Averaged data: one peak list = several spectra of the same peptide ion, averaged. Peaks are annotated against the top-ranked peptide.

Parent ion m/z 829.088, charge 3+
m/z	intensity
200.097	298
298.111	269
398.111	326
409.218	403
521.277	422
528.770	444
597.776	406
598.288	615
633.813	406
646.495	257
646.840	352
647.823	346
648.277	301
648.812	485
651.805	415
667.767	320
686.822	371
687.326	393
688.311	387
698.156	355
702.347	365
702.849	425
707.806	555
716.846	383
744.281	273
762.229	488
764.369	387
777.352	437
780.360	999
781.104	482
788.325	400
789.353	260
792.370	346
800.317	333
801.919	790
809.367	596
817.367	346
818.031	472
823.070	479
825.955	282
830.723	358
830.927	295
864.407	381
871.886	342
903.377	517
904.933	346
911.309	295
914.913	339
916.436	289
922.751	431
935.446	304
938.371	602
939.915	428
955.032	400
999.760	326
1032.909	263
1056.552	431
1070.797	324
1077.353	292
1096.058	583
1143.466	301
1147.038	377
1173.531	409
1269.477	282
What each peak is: 409.218 (y3+ +SFR); 597.776 (b12++); 780.360 (b15++ +VHE); 904.933 (y16-NH3++); 1147.038 (b22-H2O++); 823.070 (prec-H2O+++)
Ranked matches:
1. HGTGHGIGSYLNVHEGPHLISFR	0.60

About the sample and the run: Origin (species): Zea mays. Dissociation method: CID.